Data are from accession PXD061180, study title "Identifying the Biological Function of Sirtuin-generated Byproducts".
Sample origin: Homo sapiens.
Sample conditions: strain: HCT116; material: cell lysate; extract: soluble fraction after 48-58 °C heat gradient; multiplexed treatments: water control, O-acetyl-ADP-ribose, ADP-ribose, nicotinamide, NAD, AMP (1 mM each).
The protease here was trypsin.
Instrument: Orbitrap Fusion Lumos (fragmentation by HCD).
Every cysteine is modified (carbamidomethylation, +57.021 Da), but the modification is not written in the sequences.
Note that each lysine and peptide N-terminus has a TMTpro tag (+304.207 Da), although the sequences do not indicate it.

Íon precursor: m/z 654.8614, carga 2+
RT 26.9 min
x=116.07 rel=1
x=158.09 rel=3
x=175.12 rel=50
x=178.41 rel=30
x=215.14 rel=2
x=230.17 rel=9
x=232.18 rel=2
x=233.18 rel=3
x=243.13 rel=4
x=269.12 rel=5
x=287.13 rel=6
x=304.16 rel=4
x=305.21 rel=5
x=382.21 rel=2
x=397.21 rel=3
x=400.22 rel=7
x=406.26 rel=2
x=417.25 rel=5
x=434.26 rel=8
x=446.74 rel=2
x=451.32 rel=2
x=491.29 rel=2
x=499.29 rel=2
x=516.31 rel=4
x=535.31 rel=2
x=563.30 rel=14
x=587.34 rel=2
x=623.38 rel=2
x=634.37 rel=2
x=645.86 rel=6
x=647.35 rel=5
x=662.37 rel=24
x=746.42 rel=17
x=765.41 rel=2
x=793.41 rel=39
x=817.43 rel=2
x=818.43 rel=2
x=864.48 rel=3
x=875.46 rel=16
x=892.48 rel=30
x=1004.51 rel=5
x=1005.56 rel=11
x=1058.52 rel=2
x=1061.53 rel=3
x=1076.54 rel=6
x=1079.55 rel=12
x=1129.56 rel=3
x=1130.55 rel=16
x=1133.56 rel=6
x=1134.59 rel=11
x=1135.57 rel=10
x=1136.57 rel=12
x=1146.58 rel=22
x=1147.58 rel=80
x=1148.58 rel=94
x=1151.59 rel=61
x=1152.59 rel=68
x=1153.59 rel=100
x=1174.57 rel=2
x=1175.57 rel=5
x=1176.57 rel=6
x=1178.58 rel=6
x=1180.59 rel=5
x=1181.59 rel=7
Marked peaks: y1 +R at 175.12, y2 +E at 304.16, y3 +L at 417.25, y4 +V at 516.31, y5 +M at 647.35, y6 +V at 746.42, y7 +E at 875.46, b1 +E at 434.26, b2 +E at 563.30, b3 +V at 662.37, b4 +M at 793.41, b5 +V at 892.48, b6 +L at 1005.56, y1-NH3 at 158.09, y2-NH3 at 287.13, y3-NH3 at 400.22, y4-NH3 at 499.29, a1 at 406.26, a2 at 535.31, a3 at 634.37, a4 at 765.41, a5 at 864.48, parent-H2O++ at 645.86, intact tag at 305.21
Plausible peptides: {"EEVMVLER": 0.99}
Molecular formula: C50[13C]7H98N12[15N]2O18S
Theoretical neutral mass: 1307.7080 Da
Explained intensity: 30%
Backbone bonds with an ion: 7 of 7
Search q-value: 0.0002